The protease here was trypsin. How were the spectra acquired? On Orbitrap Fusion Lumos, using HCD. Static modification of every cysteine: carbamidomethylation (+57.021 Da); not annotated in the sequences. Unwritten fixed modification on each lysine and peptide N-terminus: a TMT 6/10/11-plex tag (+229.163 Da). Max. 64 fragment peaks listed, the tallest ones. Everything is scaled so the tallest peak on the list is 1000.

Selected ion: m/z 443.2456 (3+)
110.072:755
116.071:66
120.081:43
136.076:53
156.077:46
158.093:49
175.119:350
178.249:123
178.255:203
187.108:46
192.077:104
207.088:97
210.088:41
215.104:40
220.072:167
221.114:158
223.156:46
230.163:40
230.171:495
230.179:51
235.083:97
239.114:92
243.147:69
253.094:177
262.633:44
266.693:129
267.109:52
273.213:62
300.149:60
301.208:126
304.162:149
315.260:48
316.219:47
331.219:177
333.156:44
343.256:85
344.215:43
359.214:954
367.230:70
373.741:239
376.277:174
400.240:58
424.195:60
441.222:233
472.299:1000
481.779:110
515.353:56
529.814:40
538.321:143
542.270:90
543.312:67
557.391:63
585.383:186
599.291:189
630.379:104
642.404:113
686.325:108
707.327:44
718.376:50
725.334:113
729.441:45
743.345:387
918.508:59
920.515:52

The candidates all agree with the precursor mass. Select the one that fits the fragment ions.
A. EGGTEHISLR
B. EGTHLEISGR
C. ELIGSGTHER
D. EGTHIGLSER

Answer: C
Count of matched b and y ions: 2 for A, 2 for B, 14 for C and 3 for D.

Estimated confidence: very high, 99%
Labelled peaks: 110.072 -> imm(H); 158.093 -> y1-NH3; 175.119 -> y1; 221.114 -> y3²⁺; 230.171 -> whole tag; 239.114 -> int TH; 262.633 -> y4-H2O²⁺; 267.109 -> int HE; 300.149 -> y5²⁺; 304.162 -> y2; 331.219 -> a1; 359.214 -> b1; 424.195 -> y3-NH3; 441.222 -> y3; 472.299 -> b2; 542.270 -> y4; 557.391 -> a3; 585.383 -> b3; 599.291 -> y5; 642.404 -> b4; 686.325 -> y6; 725.334 -> y7-H2O; 729.441 -> b5; 743.345 -> y7